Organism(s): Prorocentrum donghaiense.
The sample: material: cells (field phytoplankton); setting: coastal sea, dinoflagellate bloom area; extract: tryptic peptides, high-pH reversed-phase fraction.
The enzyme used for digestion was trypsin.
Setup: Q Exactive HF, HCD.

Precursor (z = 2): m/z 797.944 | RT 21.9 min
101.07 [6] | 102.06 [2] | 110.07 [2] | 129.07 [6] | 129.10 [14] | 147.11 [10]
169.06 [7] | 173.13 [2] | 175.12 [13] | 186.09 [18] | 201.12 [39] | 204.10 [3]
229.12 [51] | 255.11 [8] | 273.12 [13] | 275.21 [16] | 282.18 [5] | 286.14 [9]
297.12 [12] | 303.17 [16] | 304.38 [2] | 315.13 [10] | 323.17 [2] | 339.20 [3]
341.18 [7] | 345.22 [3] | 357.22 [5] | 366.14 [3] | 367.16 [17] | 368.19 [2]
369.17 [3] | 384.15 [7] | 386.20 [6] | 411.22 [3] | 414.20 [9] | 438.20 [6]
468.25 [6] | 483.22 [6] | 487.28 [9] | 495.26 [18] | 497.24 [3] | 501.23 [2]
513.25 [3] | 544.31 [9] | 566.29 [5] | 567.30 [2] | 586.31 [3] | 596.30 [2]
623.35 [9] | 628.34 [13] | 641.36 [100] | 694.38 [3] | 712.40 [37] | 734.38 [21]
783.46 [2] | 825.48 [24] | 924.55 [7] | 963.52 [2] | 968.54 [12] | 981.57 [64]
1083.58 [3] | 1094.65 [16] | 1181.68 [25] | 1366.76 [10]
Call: VEGQSIGVIAPGPDKK [99%]
Molecular formula: C70H119N19O23
Share of listed intensity explained: 79%
Bond coverage: 13 of 15
Observed mass: 1593.873 Da
Cleavage: one end was not made by the enzyme
Fragment ions: y1 147.11, y2 275.21, y4 487.28, y5 544.31, y6 641.36, y7 712.40, y8 825.48, y9 924.55, y10 981.57, y11 1094.65, y12 1181.68, y14 1366.76, b2 229.12, b3 286.14, b4 414.20, b5 501.23, y1-H2O 129.10, y6-H2O 623.35, b5-H2O 483.22, b6-H2O 596.30, a2 201.12, a4 386.20, GQ internal 186.09, GQS-H2O internal 255.11, GQS internal 273.12, IAP internal 282.18, EGQ-H2O internal 297.12, EGQ internal 315.13, APGP internal 323.17, IAPG internal 339.20, PDK internal 341.18, PGPD internal 367.16, PGPDK internal 495.26, imm. Q 101.07, imm. E 102.06